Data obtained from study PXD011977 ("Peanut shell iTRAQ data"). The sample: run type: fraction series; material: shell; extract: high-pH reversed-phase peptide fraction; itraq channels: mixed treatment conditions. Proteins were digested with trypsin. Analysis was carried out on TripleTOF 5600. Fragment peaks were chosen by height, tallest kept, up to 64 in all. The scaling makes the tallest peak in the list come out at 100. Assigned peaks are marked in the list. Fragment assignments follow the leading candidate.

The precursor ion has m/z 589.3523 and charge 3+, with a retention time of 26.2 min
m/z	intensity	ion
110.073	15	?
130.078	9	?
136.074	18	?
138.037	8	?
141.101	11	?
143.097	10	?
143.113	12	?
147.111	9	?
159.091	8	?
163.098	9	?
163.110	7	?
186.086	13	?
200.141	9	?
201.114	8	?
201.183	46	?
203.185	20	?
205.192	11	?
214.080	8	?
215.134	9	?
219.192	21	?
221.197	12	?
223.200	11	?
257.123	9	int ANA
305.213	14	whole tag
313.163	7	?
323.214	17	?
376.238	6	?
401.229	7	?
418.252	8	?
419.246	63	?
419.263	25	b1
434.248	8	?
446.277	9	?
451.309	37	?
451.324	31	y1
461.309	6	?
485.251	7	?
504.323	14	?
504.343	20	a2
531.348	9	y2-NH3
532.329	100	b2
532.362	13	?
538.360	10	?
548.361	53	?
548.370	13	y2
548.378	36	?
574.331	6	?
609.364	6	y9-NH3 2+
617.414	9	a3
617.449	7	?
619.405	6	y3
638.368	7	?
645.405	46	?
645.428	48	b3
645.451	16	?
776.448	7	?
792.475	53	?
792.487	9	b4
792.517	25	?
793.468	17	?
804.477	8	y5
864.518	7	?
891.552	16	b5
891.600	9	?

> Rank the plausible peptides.
  (itraq8)-NLLFVANAAPK(itraq8) - 0.99

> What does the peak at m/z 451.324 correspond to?
m/z: 451.324 | Ion: y1 | Description: the last residue (K), charge 1+